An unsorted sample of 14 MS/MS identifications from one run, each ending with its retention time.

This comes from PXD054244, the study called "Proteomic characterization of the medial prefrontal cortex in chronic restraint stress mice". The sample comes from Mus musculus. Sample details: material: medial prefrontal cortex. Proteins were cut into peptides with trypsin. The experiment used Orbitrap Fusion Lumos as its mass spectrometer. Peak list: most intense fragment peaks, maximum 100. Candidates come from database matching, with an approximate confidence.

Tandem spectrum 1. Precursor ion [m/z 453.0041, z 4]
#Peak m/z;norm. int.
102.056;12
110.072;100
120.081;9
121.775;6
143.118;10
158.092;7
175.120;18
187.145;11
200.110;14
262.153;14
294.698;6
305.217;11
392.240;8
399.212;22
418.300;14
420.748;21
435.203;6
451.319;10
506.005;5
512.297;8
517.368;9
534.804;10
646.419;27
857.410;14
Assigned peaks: [(102.056, "immonium E"), (110.072, "immonium H"), (158.092, "y1-NH3"), (175.120, "y1"), (200.110, "y3^2+"), (262.153, "y2"), (305.217, "intact tag"), (392.240, "b4^2+"), (399.212, "y3"), (418.300, "b1"), (420.748, "b5^2+"), (512.297, "y4"), (517.368, "b2"), (646.419, "b3")]
Possible identities:
1. [TMTpro]-LVEHGLNETIHSR, 0.99
Eluted at 26.0 min

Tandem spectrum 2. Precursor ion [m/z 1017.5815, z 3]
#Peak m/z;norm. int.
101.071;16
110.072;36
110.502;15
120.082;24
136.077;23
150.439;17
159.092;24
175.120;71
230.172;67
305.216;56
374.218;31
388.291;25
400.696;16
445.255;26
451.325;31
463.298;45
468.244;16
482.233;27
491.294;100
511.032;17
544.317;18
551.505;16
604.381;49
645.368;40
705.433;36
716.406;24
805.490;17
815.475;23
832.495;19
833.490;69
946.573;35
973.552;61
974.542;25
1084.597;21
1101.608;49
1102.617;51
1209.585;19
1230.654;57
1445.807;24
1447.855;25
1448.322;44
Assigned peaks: [(101.071, "immonium Q"), (159.092, "immonium W"), (175.120, "y1"), (305.216, "intact tag"), (374.218, "y3"), (445.255, "y4"), (463.298, "a1"), (491.294, "b1"), (544.317, "y5"), (604.381, "b2"), (645.368, "y6"), (705.433, "b3"), (716.406, "y7"), (805.490, "a4"), (815.475, "b4-H2O"), (833.490, "b4"), (946.573, "b5"), (973.552, "y10"), (1101.608, "y11"), (1102.617, "b14-H2O^2+"), (1230.654, "y12")]
Possible identities:
1. [TMTpro]-WLTQIAELEK[TMTpro]EQGSLATVAAQR, 0.99
Eluted at 56.3 min

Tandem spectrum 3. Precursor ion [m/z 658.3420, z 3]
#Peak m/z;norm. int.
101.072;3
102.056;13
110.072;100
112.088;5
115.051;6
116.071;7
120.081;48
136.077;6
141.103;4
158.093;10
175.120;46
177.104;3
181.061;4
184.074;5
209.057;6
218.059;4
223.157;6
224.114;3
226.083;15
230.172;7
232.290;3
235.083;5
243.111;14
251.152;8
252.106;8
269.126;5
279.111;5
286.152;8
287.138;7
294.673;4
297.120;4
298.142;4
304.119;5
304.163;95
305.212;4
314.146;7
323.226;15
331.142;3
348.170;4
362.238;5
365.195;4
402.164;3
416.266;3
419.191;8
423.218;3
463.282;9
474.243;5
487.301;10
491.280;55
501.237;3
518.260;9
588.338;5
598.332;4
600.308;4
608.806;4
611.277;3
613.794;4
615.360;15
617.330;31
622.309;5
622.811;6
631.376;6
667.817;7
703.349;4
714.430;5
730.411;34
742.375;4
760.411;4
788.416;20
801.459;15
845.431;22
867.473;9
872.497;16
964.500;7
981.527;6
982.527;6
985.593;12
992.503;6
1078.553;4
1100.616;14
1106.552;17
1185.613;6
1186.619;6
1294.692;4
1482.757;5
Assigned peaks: [(102.056, "immonium E"), (110.072, "immonium H"), (112.088, "immonium R-NH3"), (120.081, "immonium F"), (158.093, "y1-NH3"), (175.120, "y1"), (223.157, "int(HL-CO)"), (251.152, "int(HL)"), (286.152, "y2-H2O"), (287.138, "y2-NH3"), (298.142, "int(EPA)"), (304.163, "y2"), (362.238, "b1"), (365.195, "int(NHL)"), (402.164, "y3-NH3"), (419.191, "y3"), (463.282, "a2"), (491.280, "b2"), (501.237, "y4-NH3"), (518.260, "y4"), (588.338, "b3"), (600.308, "y5-NH3"), (613.794, "b9-NH3^2+"), (617.330, "y5"), (622.309, "b9^2+"), (622.811, "b9^2+ 13C"), (730.411, "y6"), (788.416, "b5"), (845.431, "b6"), (867.473, "y7"), (964.500, "y8-NH3"), (981.527, "y8"), (982.527, "y8 13C"), (992.503, "b7"), (1078.553, "a8"), (1106.552, "b8"), (1185.613, "y10"), (1186.619, "y10 13C"), (1482.757, "y13")]
Possible identities:
1. [TMTpro]-GEPAEGFNHLVVDER, 0.99
Probably co-isolated: [TMTpro]-NQALNTDNYGHDLASVQALQR (4+, m/z 658.84): y3 416.266, y4 487.301, y5 615.360, y6 714.430, y7 801.459, y8 872.497, y10 1100.616, y12 1294.692
Eluted at 33.4 min

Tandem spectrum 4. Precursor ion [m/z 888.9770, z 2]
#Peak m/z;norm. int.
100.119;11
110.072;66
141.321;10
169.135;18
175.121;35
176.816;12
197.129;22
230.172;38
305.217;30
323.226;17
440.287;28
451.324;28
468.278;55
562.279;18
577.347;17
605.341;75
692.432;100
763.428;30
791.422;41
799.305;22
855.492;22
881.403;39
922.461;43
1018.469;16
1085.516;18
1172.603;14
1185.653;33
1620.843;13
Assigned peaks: [(110.072, "immonium H"), (305.217, "intact tag"), (440.287, "a1"), (451.324, "y1"), (468.278, "b1"), (577.347, "a2"), (605.341, "b2"), (692.432, "y4"), (763.428, "a3"), (791.422, "b3"), (855.492, "y5"), (922.461, "b4"), (1085.516, "b5"), (1172.603, "y7")]
Possible identities:
1. [TMTpro]-YHWMYPGSK[TMTpro], 0.99
Eluted at 36.4 min

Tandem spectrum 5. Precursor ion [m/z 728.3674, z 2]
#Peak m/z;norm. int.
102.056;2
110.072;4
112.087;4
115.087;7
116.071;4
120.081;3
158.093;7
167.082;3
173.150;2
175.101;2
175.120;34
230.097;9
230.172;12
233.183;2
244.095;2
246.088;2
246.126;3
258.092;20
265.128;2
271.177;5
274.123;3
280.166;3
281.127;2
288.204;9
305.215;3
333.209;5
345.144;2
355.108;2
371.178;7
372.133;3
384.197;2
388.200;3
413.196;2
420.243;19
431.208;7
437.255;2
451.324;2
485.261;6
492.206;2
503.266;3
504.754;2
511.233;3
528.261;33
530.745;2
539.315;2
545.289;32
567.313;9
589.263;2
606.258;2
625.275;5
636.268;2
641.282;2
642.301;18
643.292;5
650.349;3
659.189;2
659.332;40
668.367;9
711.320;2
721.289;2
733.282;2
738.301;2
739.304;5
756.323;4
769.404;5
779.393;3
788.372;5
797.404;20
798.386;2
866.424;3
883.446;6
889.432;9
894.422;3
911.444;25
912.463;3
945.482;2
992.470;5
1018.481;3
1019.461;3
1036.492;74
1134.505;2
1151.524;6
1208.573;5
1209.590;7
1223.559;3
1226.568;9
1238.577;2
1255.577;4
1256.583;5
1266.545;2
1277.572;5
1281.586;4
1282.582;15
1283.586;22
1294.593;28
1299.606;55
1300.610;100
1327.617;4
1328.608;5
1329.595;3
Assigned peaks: [(102.056, "immonium E"), (112.087, "immonium R-NH3"), (120.081, "immonium F"), (158.093, "y1-NH3"), (175.120, "y1"), (230.097, "int(PC[Carbamidomethyl]-CO)"), (244.095, "int(EN)"), (258.092, "int(PC[Carbamidomethyl])"), (271.177, "y2-NH3"), (274.123, "int(C[Carbamidomethyl]L)"), (288.204, "y2"), (305.215, "intact tag"), (345.144, "int(TEN)"), (371.178, "int(PC[Carbamidomethyl]L)"), (372.133, "int(NPC[Carbamidomethyl])"), (420.243, "b1"), (431.208, "y3-NH3"), (528.261, "y4-NH3"), (539.315, "a2"), (545.289, "y4"), (567.313, "b2"), (642.301, "y5-NH3"), (650.349, "b3-H2O"), (659.332, "y5"), (668.367, "b3"), (769.404, "a4"), (779.393, "b4-H2O"), (788.372, "y6"), (797.404, "b4"), (883.446, "a5"), (889.432, "y7"), (894.422, "b5-NH3"), (911.444, "b5"), (1018.481, "y8-H2O"), (1019.461, "y8-NH3"), (1036.492, "y8")]
Possible identities:
1. [TMTpro]-DFTENPC[Carbamidomethyl]LR, 0.99
Eluted at 31.8 min

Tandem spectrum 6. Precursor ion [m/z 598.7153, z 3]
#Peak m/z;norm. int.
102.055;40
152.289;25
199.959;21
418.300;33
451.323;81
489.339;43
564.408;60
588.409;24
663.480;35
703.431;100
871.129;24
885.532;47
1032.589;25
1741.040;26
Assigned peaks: [(102.055, "immonium E"), (418.300, "b1"), (451.323, "y1"), (489.339, "b2"), (564.408, "y2"), (588.409, "b3"), (663.480, "y3"), (703.431, "b4"), (885.532, "b6-H2O"), (1032.589, "b7")]
Possible identities:
1. [TMTpro]-LAVDLSEVVIK[TMTpro], 0.99
Eluted at 54.4 min

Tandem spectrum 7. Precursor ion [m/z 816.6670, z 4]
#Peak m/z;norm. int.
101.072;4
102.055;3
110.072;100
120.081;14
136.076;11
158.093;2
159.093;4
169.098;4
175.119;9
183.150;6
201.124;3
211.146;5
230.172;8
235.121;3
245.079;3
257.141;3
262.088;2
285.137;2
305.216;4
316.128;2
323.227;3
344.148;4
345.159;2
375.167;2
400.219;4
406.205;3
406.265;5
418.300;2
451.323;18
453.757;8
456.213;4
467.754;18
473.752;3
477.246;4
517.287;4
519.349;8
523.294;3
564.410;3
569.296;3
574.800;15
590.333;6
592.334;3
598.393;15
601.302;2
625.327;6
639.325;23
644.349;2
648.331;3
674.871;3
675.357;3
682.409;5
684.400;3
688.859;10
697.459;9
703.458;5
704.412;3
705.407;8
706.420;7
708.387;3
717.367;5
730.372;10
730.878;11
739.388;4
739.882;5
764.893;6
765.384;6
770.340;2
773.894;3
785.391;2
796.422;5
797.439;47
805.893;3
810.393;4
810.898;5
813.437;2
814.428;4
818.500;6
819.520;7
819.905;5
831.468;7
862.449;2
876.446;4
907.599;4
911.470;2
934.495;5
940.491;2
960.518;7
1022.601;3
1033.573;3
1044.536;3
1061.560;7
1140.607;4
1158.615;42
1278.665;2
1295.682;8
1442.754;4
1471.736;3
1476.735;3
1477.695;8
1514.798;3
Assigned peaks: [(101.072, "immonium Q"), (102.055, "immonium E"), (110.072, "immonium H"), (120.081, "immonium F"), (136.076, "immonium Y"), (158.093, "y1-NH3"), (175.119, "y1"), (201.124, "int(VT)"), (235.121, "int(HP)"), (245.079, "int(DE)"), (257.141, "int(FH-CO)"), (262.088, "int(TC[Carbamidomethyl])"), (285.137, "int(FH)"), (305.216, "intact tag"), (344.148, "int(VDE)"), (345.159, "int(C[Carbamidomethyl]LA)"), (406.205, "y4"), (406.265, "b1"), (456.213, "int(PTEQ)"), (467.754, "b5^2+"), (477.246, "y5"), (517.287, "b6^2+"), (519.349, "b2"), (569.296, "int(PTEQI)"), (574.800, "b7^2+"), (590.333, "y6"), (639.325, "b8^2+"), (648.331, "y12^2+"), (682.409, "b3"), (688.859, "b9^2+"), (730.372, "b10-H2O^2+"), (730.878, "b10-H2O^2+ 13C"), (739.388, "b10^2+"), (797.439, "b4"), (810.393, "b11-H2O^2+"), (810.898, "b11-H2O^2+ 13C"), (814.428, "y8-NH3"), (831.468, "y8"), (911.470, "b13^2+"), (934.495, "b5"), (960.518, "y9"), (1033.573, "b6"), (1044.536, "y10-NH3"), (1061.560, "y10"), (1140.607, "y11-H2O"), (1158.615, "y11"), (1278.665, "y12-NH3"), (1295.682, "y12"), (1442.754, "y13")]
Possible identities:
1. [TMTpro]-TLYDHVDEVTC[Carbamidomethyl]LAFHPTEQILASGSR, 0.99
Eluted at 50.8 min

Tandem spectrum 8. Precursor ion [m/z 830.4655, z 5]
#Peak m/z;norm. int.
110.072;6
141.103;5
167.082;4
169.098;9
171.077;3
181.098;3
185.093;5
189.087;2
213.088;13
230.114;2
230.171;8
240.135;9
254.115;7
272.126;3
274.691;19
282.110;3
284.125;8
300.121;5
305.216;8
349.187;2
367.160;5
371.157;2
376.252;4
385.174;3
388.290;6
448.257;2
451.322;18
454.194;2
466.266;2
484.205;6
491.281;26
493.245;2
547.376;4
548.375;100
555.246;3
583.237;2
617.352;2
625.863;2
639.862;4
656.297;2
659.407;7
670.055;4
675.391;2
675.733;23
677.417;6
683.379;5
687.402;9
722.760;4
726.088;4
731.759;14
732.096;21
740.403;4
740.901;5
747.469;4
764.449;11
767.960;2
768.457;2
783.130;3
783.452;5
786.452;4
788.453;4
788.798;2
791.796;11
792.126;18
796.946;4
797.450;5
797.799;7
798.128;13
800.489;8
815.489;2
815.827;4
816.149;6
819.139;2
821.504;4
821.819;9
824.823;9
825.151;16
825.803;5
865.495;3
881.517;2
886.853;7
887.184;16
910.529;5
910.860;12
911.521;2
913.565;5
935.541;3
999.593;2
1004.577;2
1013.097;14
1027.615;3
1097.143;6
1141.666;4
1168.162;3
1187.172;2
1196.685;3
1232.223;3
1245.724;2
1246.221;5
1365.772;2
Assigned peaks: [(110.072, "immonium H"), (141.103, "int(PA-CO)"), (167.082, "int(PS-H2O)"), (169.098, "int(PA)"), (171.077, "int(TS-H2O)"), (185.093, "int(PS)"), (189.087, "int(TS)"), (213.088, "int(DP)"), (240.135, "int(PAA)"), (254.115, "int(PSS-H2O)"), (272.126, "int(PSS)"), (274.691, "y2^2+"), (282.110, "int(SPD-H2O)"), (284.125, "int(PDA)"), (300.121, "int(SPD)"), (305.216, "intact tag"), (371.157, "int(SPDA)"), (376.252, "b1"), (385.174, "int(PDAT)"), (451.322, "y1"), (466.266, "int(PAPTV)"), (484.205, "int(PSSPD)"), (491.281, "b2"), (548.375, "y2"), (555.246, "int(PSSPDA)"), (639.862, "b9^2+"), (659.407, "y3-H2O"), (675.733, "b13^3+"), (677.417, "y3"), (683.379, "b10^2+"), (687.402, "b4"), (731.759, "b15^3+"), (732.096, "b15^3+ 13C"), (740.403, "b11^2+"), (740.901, "b11^2+ 13C"), (747.469, "int(SNLK[TMTpro])"), (764.449, "y4"), (796.946, "b12^2+"), (797.450, "b12^2+ 13C"), (797.799, "b17^3+"), (798.128, "b17^3+ 13C"), (800.489, "b5"), (865.495, "y5"), (886.853, "b20^3+"), (887.184, "b20^3+ 13C"), (910.529, "b21^3+"), (910.860, "b21^3+ 13C"), (913.565, "b6"), (1004.577, "b13-NH3^2+"), (1013.097, "b13^2+"), (1027.615, "b7"), (1097.143, "b15^2+"), (1141.666, "b8"), (1187.172, "b17-H2O^2+"), (1245.724, "b18^2+"), (1246.221, "b18^2+ 13C")]
Possible identities:
1. [TMTpro]-ADPVLLNNHSNLK[TMTpro]PAPTVPAAPSSPDATSEPK[TMTpro], 0.99
Eluted at 34.8 min

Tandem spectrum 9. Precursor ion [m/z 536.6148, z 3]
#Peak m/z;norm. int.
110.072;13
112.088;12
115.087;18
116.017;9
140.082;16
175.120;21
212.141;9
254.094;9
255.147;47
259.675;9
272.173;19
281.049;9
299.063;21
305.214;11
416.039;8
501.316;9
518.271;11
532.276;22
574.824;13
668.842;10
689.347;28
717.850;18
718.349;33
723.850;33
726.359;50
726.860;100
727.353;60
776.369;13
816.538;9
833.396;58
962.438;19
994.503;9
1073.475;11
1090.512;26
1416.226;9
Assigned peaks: [(112.088, "immonium R-NH3"), (175.120, "y1"), (255.147, "y2-NH3"), (259.675, "b2^2+"), (272.173, "y2"), (305.214, "intact tag"), (501.316, "b2-NH3"), (532.276, "b8^2+"), (668.842, "b10^2+"), (689.347, "y6"), (776.369, "y7"), (833.396, "y8"), (962.438, "y9"), (1073.475, "y10-NH3"), (1090.512, "y10")]
Possible identities:
1. [TMTpro]-GRQEGSGSLC[Carbamidomethyl]PR, 0.99
Eluted at 19.1 min

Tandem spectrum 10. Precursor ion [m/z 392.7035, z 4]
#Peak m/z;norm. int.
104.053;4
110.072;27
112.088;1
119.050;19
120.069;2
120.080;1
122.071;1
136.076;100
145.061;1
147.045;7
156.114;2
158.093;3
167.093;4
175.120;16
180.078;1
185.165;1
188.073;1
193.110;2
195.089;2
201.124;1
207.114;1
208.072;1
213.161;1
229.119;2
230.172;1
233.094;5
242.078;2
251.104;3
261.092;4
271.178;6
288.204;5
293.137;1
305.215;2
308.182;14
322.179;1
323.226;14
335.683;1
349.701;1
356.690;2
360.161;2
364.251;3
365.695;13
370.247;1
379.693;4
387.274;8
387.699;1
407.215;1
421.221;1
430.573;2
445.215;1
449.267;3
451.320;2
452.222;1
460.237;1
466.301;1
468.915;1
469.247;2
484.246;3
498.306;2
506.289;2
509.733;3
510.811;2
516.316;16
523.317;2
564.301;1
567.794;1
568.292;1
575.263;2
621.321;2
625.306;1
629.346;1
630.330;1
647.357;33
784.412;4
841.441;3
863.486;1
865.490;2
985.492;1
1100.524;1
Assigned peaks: [(104.053, "immonium M"), (110.072, "immonium H"), (112.088, "immonium R-NH3"), (136.076, "immonium Y"), (145.061, "int(GS)"), (158.093, "y1-NH3"), (167.093, "int(GH-CO)"), (175.120, "y1"), (185.165, "int(VL-CO)"), (195.089, "int(GH)"), (201.124, "int(EV-CO)"), (213.161, "int(VL)"), (229.119, "int(EV)"), (261.092, "int(ME)"), (271.178, "y2-NH3"), (288.204, "y2"), (305.215, "intact tag"), (360.161, "int(MEV)"), (370.247, "y3-NH3"), (387.274, "y3"), (421.221, "y7^2+"), (452.222, "b6-H2O^2+"), (484.246, "y9-H2O^2+"), (498.306, "y4-H2O"), (516.316, "y4"), (629.346, "y5-H2O"), (630.330, "y5-NH3"), (647.357, "y5"), (784.412, "y6"), (841.441, "y7"), (985.492, "y9"), (1100.524, "y10")]
Possible identities:
1. [TMTpro]-YDGSGHMEVLR, 0.99
Eluted at 22.2 min

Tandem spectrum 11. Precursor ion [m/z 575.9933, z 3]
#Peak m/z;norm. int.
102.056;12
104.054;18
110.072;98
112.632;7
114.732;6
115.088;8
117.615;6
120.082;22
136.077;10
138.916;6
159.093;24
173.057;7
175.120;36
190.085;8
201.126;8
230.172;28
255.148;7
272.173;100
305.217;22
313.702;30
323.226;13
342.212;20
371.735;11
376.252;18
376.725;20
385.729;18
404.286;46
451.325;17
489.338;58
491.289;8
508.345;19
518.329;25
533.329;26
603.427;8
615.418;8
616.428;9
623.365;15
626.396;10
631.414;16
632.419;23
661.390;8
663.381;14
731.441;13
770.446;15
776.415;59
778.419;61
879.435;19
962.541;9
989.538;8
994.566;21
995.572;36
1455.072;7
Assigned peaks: [(110.072, "immonium H"), (120.082, "immonium F"), (159.093, "immonium W"), (305.217, "intact tag"), (313.702, "b3^2+"), (342.212, "b4^2+"), (376.252, "b1"), (376.725, "b5-H2O^2+"), (385.729, "b5^2+"), (451.325, "y1"), (489.338, "b2"), (508.345, "y2"), (623.365, "y3"), (626.396, "b3"), (770.446, "b5")]
Possible identities:
1. [TMTpro]-ALHGSWFDGK[TMTpro], 0.99
Eluted at 37.8 min

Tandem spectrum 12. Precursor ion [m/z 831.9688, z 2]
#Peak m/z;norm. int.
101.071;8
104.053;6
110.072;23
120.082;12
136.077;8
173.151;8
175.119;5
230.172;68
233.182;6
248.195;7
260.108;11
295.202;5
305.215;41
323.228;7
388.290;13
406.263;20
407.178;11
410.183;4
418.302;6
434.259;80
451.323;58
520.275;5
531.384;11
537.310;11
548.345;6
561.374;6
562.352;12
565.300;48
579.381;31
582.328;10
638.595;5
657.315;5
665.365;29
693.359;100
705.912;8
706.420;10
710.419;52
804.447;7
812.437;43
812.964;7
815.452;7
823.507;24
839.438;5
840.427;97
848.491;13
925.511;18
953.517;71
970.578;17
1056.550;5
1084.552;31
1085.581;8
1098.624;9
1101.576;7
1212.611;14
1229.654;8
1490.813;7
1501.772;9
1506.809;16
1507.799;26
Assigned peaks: [(101.071, "immonium Q"), (104.053, "immonium M"), (120.082, "immonium F"), (260.108, "int(MQ)"), (305.215, "intact tag"), (406.263, "a1"), (407.178, "int(MQF)"), (434.259, "b1"), (451.323, "y1"), (537.310, "a2"), (561.374, "y2-H2O"), (562.352, "y2-NH3"), (565.300, "b2"), (579.381, "y2"), (665.365, "a3"), (693.359, "b3"), (710.419, "y3"), (812.437, "a4"), (823.507, "y4"), (840.427, "b4"), (953.517, "b5"), (970.578, "y5"), (1084.552, "b6"), (1212.611, "b7")]
Possible identities:
1. [TMTpro]-EMQFLMQK[TMTpro], 0.99
Eluted at 45.6 min

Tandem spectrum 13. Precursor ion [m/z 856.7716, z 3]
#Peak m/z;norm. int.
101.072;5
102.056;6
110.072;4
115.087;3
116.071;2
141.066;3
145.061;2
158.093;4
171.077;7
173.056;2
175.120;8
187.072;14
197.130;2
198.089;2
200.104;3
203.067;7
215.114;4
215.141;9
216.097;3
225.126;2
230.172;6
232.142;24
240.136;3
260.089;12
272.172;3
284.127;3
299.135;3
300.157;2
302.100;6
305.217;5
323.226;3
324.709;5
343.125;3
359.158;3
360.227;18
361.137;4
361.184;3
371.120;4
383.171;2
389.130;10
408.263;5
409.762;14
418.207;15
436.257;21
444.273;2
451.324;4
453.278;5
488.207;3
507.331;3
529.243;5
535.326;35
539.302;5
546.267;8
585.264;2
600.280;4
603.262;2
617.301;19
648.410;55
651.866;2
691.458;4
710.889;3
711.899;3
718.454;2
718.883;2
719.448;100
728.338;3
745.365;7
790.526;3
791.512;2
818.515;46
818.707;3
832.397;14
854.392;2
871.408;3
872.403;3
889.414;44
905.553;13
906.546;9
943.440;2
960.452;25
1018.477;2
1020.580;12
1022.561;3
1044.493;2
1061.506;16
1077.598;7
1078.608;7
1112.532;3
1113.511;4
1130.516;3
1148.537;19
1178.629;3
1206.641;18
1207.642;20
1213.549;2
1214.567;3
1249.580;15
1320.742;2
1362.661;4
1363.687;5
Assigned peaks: [(101.072, "immonium Q"), (102.056, "immonium E"), (145.061, "int(GS)"), (158.093, "y1-NH3"), (173.056, "int(DG)"), (175.120, "y1"), (187.072, "int(GE)"), (197.130, "int(LT-H2O)"), (198.089, "int(SQ-H2O)"), (200.104, "int(QA)"), (203.067, "int(SD)"), (215.114, "y2-NH3"), (215.141, "int(LT)"), (216.097, "int(SQ)"), (232.142, "y2"), (260.089, "int(SDG)"), (300.157, "int(GEL)"), (302.100, "int(DGE)"), (305.217, "intact tag"), (359.158, "int(VSDG)"), (361.184, "y3"), (389.130, "int(SDGE)"), (408.263, "a1"), (418.207, "y4"), (436.257, "b1"), (507.331, "a2"), (529.243, "y5-NH3"), (535.326, "b2"), (546.267, "y5"), (600.280, "y6-NH3"), (617.301, "y6"), (648.410, "b3"), (719.448, "b4"), (728.338, "y7-NH3"), (745.365, "y7"), (790.526, "a5"), (818.515, "b5"), (832.397, "y8"), (871.408, "y9-H2O"), (889.414, "y9"), (905.553, "b6"), (943.440, "y10-NH3"), (960.452, "y10"), (1020.580, "b7"), (1061.506, "y11"), (1077.598, "b8"), (1078.608, "b8 13C"), (1130.516, "y12-H2O"), (1148.537, "y12"), (1206.641, "b9"), (1207.642, "b9 13C"), (1249.580, "y13"), (1362.661, "y14")]
Possible identities:
1. [TMTpro]-MVLAVSDGELTSTAGSQAQGEGR, 0.99
Eluted at 42.8 min

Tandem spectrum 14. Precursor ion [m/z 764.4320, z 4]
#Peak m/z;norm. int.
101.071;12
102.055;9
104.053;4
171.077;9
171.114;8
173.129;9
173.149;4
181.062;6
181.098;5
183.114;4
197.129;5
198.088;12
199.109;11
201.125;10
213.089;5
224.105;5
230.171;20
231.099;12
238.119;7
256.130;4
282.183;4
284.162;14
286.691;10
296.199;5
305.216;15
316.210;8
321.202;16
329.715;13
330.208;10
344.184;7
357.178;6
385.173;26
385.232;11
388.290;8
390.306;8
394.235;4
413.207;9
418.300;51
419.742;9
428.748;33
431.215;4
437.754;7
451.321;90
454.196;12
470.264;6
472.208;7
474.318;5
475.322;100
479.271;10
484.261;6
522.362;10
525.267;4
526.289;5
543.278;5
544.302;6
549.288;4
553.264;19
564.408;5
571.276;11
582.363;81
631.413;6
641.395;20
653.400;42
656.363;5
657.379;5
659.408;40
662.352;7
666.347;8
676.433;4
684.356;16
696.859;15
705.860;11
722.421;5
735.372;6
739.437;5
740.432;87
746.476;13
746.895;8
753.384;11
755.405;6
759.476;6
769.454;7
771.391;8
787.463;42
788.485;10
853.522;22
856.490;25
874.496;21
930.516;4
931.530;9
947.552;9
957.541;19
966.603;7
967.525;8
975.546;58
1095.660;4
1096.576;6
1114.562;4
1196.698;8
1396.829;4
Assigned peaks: [(101.071, "immonium Q"), (102.055, "immonium E"), (104.053, "immonium M"), (171.114, "int(TP-CO)"), (173.129, "int(IS-CO)"), (181.098, "int(TP-H2O)"), (183.114, "int(IS-H2O)"), (199.109, "int(TP)"), (201.125, "int(IS)"), (213.089, "int(TE-H2O)"), (231.099, "int(TE)"), (238.119, "int(PTG-H2O)"), (256.130, "int(PTG)"), (305.216, "intact tag"), (344.184, "int(ITE)"), (357.178, "int(TPTG)"), (385.173, "int(PTGE)"), (390.306, "a1"), (418.300, "b1"), (431.215, "int(SITE)"), (451.321, "y1"), (472.208, "int(PTGES)"), (475.322, "b2"), (571.276, "int(PTGESV)"), (582.363, "y2"), (631.413, "a4"), (641.395, "b4-H2O"), (653.400, "y3"), (659.408, "b4"), (722.421, "y4-H2O"), (740.432, "y4"), (759.476, "a5"), (769.454, "b5-H2O"), (787.463, "b5"), (853.522, "y5"), (856.490, "b6-H2O"), (874.496, "b6"), (947.552, "a7"), (957.541, "b7-H2O"), (966.603, "y6"), (975.546, "b7"), (1196.698, "y8")]
Possible identities:
1. [TMTpro]-LGPSQSTPTGESVISITELISAMK[TMTpro], 0.99
Eluted at 59.7 min